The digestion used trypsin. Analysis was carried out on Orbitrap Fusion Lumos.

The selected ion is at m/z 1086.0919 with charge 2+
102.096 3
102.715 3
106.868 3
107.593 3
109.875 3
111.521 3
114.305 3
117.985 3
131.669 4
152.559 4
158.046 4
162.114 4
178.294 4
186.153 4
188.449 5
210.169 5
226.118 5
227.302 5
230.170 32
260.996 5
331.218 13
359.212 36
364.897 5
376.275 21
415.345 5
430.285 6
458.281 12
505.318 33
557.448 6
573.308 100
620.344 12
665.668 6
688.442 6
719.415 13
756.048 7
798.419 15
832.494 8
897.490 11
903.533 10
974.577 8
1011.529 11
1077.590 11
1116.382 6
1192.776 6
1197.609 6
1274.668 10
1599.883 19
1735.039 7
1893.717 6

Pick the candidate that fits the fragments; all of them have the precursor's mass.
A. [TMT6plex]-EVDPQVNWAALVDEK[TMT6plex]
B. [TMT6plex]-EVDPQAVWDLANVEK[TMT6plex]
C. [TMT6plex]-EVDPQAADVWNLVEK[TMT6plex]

A.

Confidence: 0.99
Annotation:
* 573.308 = b3
* 359.212 = b1
* 505.318 = y2
* 230.170 = intact tag
* 376.275 = y1
* 798.419 = b5
* 719.415 = y4
* 331.218 = a1
* 620.344 = y3
* 458.281 = b2
* 897.490 = b6
* 1011.529 = b7
* 903.533 = y6
* 832.494 = y5
* 974.577 = y7
* 1197.609 = b8
* 430.285 = a2
* 226.118 = int PQ